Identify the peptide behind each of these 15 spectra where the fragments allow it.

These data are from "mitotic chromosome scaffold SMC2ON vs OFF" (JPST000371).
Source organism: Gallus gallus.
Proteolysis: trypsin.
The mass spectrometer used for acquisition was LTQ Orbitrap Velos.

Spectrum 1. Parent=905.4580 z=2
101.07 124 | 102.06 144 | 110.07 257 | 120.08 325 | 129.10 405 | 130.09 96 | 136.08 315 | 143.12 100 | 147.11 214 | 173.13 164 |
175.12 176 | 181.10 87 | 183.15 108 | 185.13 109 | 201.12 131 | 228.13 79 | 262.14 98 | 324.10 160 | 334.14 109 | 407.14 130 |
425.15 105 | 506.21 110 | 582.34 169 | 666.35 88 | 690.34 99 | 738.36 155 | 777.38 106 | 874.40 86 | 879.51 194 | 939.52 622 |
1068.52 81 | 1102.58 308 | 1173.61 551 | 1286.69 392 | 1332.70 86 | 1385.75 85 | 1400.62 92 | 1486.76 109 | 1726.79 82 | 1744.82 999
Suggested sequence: YC(cam)TVIAYPTDLNTIR(+10), 99%
Modified residues: carbamidomethylation on C2 and a heavy SILAC label on R15
Precursor error: +0.4 ppm
Intensity explained: 37%
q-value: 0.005
From protein: Bromodomain and WD repeat-containing protein 1 (BRWD1, A0A8V0YI94)
Assignments: Imm-Y = 136.08, y1 = 185.13, b2 = 324.10, b3-H2O = 407.14, b3 = 425.15, b4-H2O = 506.21, y8 = 939.52, y9 = 1102.58, y10 = 1173.61, y11 = 1286.69, y12 = 1385.75

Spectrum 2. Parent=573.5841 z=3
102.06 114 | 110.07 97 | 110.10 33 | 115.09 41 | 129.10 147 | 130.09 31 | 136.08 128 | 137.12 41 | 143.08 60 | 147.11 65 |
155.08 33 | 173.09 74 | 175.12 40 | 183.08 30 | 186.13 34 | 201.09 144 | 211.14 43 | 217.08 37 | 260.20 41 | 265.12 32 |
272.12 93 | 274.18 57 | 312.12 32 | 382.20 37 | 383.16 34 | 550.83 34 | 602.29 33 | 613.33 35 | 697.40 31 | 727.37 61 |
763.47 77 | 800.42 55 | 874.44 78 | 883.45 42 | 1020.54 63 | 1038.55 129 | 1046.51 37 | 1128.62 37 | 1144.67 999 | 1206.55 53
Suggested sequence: EYGYC(cam)VMDNHK(+8)ER(+10), 30%; DSNC(cam)NYEAFMNIIK, 5%
More than one sequence is compatible with the scan.
Assignments, assuming the first: a1 = 102.06, Imm-H = 110.07, Imm-Y = 136.08, a2 = 265.12, y8 = 1046.51, y9 = 1206.55

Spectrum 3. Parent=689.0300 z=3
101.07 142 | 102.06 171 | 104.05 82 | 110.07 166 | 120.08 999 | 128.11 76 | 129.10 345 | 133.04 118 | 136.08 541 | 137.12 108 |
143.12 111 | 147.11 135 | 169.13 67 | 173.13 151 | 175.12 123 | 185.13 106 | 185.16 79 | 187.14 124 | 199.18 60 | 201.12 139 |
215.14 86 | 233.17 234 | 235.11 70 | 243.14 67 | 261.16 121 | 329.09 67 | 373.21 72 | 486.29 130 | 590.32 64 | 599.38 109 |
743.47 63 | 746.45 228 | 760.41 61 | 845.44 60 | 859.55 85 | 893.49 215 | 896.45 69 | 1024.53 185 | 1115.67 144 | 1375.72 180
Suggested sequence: K(+8)FNEPGSQYFIFLLSTR(+10), 90%
Modified residues: a heavy SILAC label on K1 and a heavy SILAC label on R17
Precursor error: -5.7 ppm
Intensity explained: 42%
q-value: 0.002
Assignments: Imm-Q = 101.07, Imm-E = 102.06, Imm-F = 120.08, Imm-Y = 136.08, y1 = 185.13, y3 = 373.21, y4 = 486.29, y5 = 599.38, y6 = 746.45, b8 = 896.45

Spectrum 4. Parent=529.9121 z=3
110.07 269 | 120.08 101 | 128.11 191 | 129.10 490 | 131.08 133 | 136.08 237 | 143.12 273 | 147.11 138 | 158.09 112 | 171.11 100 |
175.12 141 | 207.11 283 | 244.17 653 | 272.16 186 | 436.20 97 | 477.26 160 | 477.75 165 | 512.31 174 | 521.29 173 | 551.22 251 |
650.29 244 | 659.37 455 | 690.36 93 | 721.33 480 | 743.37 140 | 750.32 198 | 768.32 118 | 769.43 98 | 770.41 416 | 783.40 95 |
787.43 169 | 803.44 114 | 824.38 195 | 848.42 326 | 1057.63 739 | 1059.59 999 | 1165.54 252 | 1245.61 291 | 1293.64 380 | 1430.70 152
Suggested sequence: (cam)-GHAGSVDSVAVDC(cam)TR, 25%; GH(cam)AGSVDSVAVDC(cam)TR, 5%
Localization is not certain.
Assignments, assuming the first: Imm-H = 110.07, y1-NH3 = 158.09, y1 = 175.12, y3 = 436.20, y4 = 551.22, y5 = 650.29, y6 = 721.33, b8-H2O = 750.32, b8 = 768.32

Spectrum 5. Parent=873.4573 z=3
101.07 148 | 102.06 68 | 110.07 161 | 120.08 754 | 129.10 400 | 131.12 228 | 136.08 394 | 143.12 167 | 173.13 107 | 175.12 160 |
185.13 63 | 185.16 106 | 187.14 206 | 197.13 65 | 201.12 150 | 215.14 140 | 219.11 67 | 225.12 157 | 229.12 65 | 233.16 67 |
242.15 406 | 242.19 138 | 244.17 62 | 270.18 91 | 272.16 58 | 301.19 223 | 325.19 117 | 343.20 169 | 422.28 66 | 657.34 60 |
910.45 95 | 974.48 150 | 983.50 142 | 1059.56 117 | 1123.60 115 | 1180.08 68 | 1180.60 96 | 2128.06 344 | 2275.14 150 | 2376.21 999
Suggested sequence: IQTFYQQELETIHSLVSLADGPK at M+1, 85%
Modified residues: none
Intensity explained: 75%
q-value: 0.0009
From protein: CST complex subunit STN1 (STN1, A0A8V0ZIM7)
Assignments: Imm-Q = 101.07, Imm-E = 102.06, Imm-H = 110.07, Imm-F = 120.08, y1-H2O = 129.10, Imm-Y = 136.08, internal-SL-CO = 173.13, internal-LA = 185.13, internal-TI-CO = 187.14, internal-TI-H2O = 197.13, internal-SL = 201.12, internal-TI = 215.14, b2-NH3 = 225.12, b2 = 242.15, y2 = 244.17, internal-SLA = 272.16, y3 = 301.19, b3-H2O = 325.19, b3 = 343.20, y11 = 1123.60, y21-NH3^2 = 1180.08, y19 = 2128.06, y20 = 2275.14, y21 = 2376.21

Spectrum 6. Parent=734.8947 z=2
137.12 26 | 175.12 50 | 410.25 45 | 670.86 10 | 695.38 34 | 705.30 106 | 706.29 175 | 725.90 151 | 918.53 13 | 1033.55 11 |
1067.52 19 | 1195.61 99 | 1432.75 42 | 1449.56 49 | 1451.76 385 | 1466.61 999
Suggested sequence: QNGK(+8)DSK(+8)PSTPASK(+8), 90%
Modified residues: a heavy SILAC label on K4, a heavy SILAC label on K7 and a heavy SILAC label on K14
Precursor error: +0.3 ppm
Intensity explained: 13%
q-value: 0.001
From protein: Nucleophosmin (NPM1, P16039)
Assignments: y1-H2O = 137.12, y4 = 410.25, y13^2 = 670.86, y7 = 695.38, precursor-H2O^2 = 725.90, y9 = 918.53, y10 = 1033.55

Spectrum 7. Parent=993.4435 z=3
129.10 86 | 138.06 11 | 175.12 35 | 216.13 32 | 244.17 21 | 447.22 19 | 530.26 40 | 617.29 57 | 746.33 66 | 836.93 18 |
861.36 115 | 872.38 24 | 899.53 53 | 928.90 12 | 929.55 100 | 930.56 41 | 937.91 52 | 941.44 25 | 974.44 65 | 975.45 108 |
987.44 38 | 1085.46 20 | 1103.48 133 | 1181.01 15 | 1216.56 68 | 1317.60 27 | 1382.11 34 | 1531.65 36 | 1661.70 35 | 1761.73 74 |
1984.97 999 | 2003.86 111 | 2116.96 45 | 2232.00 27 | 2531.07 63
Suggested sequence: SKGSSPGAEKDNEEDETLELDESPEER at M+1, 90%
Modified residues: none
Intensity explained: 47%
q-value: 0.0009
Assignments: y1 = 175.12, b2 = 216.13, b5 = 447.22, y4 = 530.26, y5 = 617.29, y6 = 746.33, y7 = 861.36, b17-H2O^2 = 872.38, b18-H2O^2 = 928.90, b18^2 = 937.91, y8 = 974.44, y8 M+1 = 975.45, precursor-NH3^3 = 987.44, y9-H2O = 1085.46, y9 = 1103.48, b22^2 = 1181.01, y10 = 1216.56, y11 = 1317.60, b15 = 1531.65, b17 = 1761.73, b19 = 2003.86, b20 = 2116.96, b21 = 2232.00, y22 = 2531.07

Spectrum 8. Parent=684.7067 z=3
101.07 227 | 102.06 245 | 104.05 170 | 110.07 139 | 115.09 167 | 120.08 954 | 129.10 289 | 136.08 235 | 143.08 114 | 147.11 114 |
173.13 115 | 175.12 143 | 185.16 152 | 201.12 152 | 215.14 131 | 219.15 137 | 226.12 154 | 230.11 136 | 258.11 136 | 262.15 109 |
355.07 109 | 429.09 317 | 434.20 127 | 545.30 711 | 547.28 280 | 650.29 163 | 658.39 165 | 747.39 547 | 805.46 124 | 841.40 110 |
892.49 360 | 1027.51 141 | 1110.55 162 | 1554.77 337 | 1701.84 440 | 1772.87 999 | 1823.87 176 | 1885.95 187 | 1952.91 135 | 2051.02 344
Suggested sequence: QFILLTPQSMSFLPVSSR at M+1, 90%
Modified residues: none
Intensity explained: 31%
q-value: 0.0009
From protein: Structural maintenance of chromosomes protein 6 (SMC6, E1BWW3)
Assignments: a1 = 101.07, Imm-M = 104.05, Imm-F = 120.08, y1 = 175.12, y2 = 262.15, y5 = 545.30, y6 = 658.39, y7 = 805.46, y8 = 892.49, y10 = 1110.55

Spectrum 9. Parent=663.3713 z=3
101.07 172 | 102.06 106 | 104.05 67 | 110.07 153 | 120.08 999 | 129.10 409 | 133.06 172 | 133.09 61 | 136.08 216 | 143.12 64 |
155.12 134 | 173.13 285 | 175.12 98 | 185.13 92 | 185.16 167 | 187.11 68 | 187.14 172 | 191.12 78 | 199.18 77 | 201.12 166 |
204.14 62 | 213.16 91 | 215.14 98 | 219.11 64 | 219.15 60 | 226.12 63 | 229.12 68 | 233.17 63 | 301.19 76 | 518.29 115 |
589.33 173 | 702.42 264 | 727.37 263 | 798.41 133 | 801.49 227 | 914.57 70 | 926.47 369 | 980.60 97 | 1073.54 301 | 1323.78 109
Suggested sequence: AREAALDAQFLVLASNLGK at M+1, 99%
Modified residues: none
Intensity explained: 66%
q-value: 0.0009
From protein: Non-structural maintenance of chromosomes element 4 (NSMCE4A, A0A8V0X2D1)
Assignments: Imm-Q = 101.07, Imm-E = 102.06, Imm-F = 120.08, y1-H2O = 129.10, internal-AL = 185.13, internal-LV-CO = 185.16, y2-NH3 = 187.11, internal-LD-CO = 201.12, y2 = 204.14, internal-LV = 213.16, internal-LD = 229.12, y5 = 518.29, y6 = 589.33, y7 = 702.42, b7 = 727.37, b8 = 798.41, y8 = 801.49, y9 = 914.57, b9 = 926.47, b10 = 1073.54

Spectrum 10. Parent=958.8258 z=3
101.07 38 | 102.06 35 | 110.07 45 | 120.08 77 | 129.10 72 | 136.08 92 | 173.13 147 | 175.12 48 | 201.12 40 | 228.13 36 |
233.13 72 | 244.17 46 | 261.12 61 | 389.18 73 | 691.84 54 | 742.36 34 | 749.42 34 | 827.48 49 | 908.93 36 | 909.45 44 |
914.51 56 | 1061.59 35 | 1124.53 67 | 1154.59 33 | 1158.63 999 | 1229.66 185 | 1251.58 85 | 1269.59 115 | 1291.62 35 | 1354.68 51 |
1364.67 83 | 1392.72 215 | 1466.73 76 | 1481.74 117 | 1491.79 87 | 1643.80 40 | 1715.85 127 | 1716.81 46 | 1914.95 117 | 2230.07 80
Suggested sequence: HKGVDVIC(cam)TDGSIVYAPFSGQLSGPIR at M+1, 90%
Modified residues: carbamidomethylation on C8
Intensity explained: 75%
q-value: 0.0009
Assignments: Imm-Q = 101.07, Imm-H = 110.07, Imm-F = 120.08, Imm-Y = 136.08, internal-SI-CO = 173.13, y1 = 175.12, internal-SI = 201.12, internal-PFSG = 389.18, b13^2 = 691.84, b7 = 749.42, y8 = 827.48, b8 = 909.45, y9 = 914.51, y10 = 1061.59, y11 = 1158.63, y12 = 1229.66, b12-H2O = 1251.58, b12 = 1269.59, b13-H2O = 1364.67, y13 = 1392.72, b14 = 1481.74, y14 = 1491.79, b16 = 1715.85

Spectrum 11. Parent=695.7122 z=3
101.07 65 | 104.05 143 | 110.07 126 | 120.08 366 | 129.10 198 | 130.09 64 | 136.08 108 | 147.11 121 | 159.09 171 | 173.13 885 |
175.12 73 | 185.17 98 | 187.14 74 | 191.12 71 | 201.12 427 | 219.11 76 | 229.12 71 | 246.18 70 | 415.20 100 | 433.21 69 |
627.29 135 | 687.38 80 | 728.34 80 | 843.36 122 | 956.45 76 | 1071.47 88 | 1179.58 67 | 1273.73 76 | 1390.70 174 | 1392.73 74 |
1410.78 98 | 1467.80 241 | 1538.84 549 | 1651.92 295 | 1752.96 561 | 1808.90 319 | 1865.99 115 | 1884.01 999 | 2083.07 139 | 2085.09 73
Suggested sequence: SIMTIAGHTEVVKDVAWVK at M+1, 99%
Modified residues: none
Intensity explained: 70%
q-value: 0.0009
From protein: Ribosome biogenesis protein WDR12 (WDR12, A0A8V0ZWS6)
Assignments: Imm-M = 104.05, Imm-H = 110.07, y1-H2O = 129.10, y1-NH3 = 130.09, y1 = 147.11, Imm-W = 159.09, a2 = 173.13, b2 = 201.12, internal-EV = 229.12, y2 = 246.18, b4-H2O = 415.20, b4 = 433.21, y11 = 1273.73, y12 = 1410.78, y13 = 1467.80, y14 = 1538.84, y15 = 1651.92, y16 = 1752.96, y17-H2O = 1865.99, y17 = 1884.01

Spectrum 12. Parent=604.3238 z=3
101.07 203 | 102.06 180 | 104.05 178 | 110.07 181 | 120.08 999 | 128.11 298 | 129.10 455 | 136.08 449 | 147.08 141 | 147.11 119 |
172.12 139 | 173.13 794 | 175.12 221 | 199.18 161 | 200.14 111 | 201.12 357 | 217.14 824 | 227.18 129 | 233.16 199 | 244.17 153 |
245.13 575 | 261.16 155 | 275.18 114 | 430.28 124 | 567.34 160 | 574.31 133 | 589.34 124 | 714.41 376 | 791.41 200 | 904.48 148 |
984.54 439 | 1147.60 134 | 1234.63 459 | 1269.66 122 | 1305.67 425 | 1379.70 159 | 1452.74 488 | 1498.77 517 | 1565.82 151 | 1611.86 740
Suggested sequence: MLIFASYGNVFHAIAR at M+1, 99%
Modified residues: none
Intensity explained: 58%
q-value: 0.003
Assignments: Imm-M = 104.05, Imm-H = 110.07, Imm-F = 120.08, Imm-Y = 136.08, y1 = 175.12, internal-LI-CO = 199.18, a2 = 217.14, internal-LI = 227.18, internal-IF-CO = 233.16, b2 = 245.13, internal-IF = 261.16, y4 = 430.28, y5 = 567.34, y10^2 = 574.31, y6 = 714.41, y9 = 984.54, y10 = 1147.60, y11 = 1234.63, y12 = 1305.67, y13 = 1452.74, y14 = 1565.82

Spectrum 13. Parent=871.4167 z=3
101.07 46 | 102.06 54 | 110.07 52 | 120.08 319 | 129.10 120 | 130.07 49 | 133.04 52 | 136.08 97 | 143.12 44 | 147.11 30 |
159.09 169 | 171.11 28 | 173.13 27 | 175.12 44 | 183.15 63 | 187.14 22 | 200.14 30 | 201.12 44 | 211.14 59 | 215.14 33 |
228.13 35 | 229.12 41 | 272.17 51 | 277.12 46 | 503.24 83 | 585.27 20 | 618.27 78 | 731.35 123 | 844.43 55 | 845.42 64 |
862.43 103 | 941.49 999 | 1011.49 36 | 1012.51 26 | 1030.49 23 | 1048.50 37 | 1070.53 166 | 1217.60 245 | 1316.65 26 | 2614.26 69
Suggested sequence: EDFKTQLWSC(cam)VFEPLLDC(cam)APR at M+1, 98%
Modified residues: carbamidomethylation on C10 and carbamidomethylation on C18
Intensity explained: 79%
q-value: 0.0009
From protein: Leucine-rich repeat and WD repeat-containing protein 1 (LRWD1, A0A8V1AHE4)
Assignments: Imm-Q = 101.07, a1 = 102.06, Imm-F = 120.08, Imm-C(cam) = 133.04, Imm-W = 159.09, y1 = 175.12, internal-PL-CO = 183.15, internal-LD-CO = 201.12, internal-PL = 211.14, internal-LD = 229.12, y2 = 272.17, internal-FE = 277.12, y4 = 503.24, y5 = 618.27, y6 = 731.35, y7 = 844.43, b7 = 862.43, y8 = 941.49, b8-H2O = 1030.49, b8 = 1048.50, y9 = 1070.53, y10 = 1217.60, y11 = 1316.65

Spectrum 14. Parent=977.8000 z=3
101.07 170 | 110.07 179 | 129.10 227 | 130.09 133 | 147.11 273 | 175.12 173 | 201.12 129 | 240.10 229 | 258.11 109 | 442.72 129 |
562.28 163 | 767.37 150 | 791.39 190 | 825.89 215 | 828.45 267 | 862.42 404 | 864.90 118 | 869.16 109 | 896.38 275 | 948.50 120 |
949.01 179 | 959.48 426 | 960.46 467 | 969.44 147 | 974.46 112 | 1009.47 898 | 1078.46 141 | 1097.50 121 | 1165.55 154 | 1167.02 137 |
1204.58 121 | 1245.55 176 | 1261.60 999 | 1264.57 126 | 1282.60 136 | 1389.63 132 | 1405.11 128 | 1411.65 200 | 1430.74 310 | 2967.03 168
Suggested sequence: TSNHVGNGEISSVEQQGNLDATQQDTAK at M+3, 90%
Modified residues: none
Intensity explained: 60%
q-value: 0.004
From protein: AT-rich interaction domain 2 (ARID2, A0A8V0YTV6)
Assignments: Imm-Q = 101.07, Imm-H = 110.07, y1-H2O = 129.10, y1-NH3 = 130.09, y1 = 147.11, y2-NH3 = 201.12, internal-EQ-H2O = 240.10, internal-EQ = 258.11, y5 = 562.28, y7 = 791.39, y8 = 862.42, y16-NH3^2 = 864.90, b9 = 896.38, y18^2 = 960.46, b10 = 1009.47, y11 = 1204.58, y12 = 1261.60, b13 = 1282.60, b14 = 1411.65

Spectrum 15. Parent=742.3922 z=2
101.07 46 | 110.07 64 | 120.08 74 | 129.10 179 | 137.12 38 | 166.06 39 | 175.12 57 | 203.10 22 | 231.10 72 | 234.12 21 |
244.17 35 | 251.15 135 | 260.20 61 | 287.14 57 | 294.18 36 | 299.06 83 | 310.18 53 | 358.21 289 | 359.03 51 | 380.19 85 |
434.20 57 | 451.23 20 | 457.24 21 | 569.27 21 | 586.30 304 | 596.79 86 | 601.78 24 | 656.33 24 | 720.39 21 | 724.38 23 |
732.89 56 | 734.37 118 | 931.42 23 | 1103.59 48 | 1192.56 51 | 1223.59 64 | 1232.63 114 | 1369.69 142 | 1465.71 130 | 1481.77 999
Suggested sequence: LHEALKQC(cam)QDLK at M+1, 90%
Modified residues: carbamidomethylation on C8
Intensity explained: 26%
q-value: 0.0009
Assignments: Imm-Q = 101.07, Imm-H = 110.07, y1-H2O = 129.10, b2 = 251.15, y2 = 260.20, b3 = 380.19, b4 = 451.23, precursor-H2O^2 = 732.89, y9 = 1103.59, b10 = 1223.59, y10 = 1232.63, y11 = 1369.69